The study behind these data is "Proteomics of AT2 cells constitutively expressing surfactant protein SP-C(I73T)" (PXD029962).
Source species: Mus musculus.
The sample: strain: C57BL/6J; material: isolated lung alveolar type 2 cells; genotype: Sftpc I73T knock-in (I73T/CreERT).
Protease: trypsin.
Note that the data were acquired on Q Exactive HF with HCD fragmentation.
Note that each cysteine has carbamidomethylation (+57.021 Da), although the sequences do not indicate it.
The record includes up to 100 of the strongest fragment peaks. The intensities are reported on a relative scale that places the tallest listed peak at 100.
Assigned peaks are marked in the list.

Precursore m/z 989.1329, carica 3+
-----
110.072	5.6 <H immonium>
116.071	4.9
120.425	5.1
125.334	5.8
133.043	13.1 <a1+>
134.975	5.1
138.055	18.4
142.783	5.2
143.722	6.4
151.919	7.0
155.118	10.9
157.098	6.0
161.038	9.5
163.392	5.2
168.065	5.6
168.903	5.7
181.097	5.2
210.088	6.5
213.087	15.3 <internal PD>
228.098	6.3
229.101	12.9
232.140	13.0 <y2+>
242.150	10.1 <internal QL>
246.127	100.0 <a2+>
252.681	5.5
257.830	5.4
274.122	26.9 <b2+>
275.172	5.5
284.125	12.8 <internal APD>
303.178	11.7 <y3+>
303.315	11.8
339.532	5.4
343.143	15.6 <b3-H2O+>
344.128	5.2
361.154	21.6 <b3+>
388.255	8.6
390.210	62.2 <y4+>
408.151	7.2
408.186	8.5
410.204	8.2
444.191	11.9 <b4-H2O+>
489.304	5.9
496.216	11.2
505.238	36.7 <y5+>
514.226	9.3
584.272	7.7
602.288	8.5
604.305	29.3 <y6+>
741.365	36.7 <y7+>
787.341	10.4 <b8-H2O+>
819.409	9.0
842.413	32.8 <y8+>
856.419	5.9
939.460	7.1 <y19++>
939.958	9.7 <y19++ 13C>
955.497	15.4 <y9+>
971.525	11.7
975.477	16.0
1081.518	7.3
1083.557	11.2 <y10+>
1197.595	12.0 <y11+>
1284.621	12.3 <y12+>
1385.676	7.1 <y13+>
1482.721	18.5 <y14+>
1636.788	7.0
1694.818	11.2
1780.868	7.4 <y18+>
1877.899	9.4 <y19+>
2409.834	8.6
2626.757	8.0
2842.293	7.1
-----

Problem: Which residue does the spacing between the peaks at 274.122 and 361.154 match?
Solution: The two peaks differ by 87.032; this matches serine (S), residue mass 87.032.

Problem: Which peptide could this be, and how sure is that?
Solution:
1) CLSTGSQAPDAPSGPGPTSNQLTHVDSAGR (prob. 0.99)

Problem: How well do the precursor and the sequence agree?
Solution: Against the calculated m/z of 989.1283, the error is +4.6 ppm.

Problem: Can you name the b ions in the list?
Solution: b2 and b3.

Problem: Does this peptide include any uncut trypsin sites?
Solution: Count: 0.